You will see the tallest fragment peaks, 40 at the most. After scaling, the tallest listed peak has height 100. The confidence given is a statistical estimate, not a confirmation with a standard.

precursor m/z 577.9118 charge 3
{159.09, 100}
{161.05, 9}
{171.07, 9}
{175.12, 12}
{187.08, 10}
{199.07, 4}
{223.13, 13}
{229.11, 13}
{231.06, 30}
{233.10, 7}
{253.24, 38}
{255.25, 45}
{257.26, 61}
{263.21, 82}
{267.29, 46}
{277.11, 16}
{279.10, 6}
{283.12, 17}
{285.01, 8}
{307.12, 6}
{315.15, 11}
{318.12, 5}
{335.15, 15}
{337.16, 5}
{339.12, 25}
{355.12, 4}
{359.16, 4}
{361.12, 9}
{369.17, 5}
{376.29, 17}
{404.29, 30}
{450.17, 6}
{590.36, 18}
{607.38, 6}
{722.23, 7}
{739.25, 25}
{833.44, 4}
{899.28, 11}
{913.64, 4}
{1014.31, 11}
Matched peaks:
y1	175.12
y2	335.15
y3	450.17
y5	739.25
y6	899.28
y7	1014.31
b1	404.29
b2	590.36
b4	833.44
y2-NH3	318.12
y5-NH3	722.23
y5-H2O++	361.12
a1	376.29
Imm-W	159.09
Peptide call: [TMTpro]-VWQDC[Carbamidomethyl]C[Carbamidomethyl]EDC[Carbamidomethyl]R
Match probability: 99%
Mods: a TMTpro tag on the N-terminus, carbamidomethylation on C5, carbamidomethylation on C6 and carbamidomethylation on C9 | Formula: C63[13C]7H107N19[15N]2O24S3 | Theoretical neutral mass: 1730.7136 Da | Precursor mass error: +0.0 ppm | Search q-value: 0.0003 | From protein: Peroxidasin (Pxdn, G3HBI1) | Protein positions: 1308-1317 | Taxon: Cricetulus griseus | Observed mass: 1730.714 Da | Residues the ladder does not order: C6-E7

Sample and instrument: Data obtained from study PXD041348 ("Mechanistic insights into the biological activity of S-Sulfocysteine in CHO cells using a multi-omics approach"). The specimen is from Cricetulus griseus. Recorded for this sample: run type: fraction series; strain: CHO-K1 GS; material: cells; extract: tryptic peptides, high pH reversed-phase fraction; fraction: fraction 1. Protease used: trypsin. Data were collected on timsTOF Pro.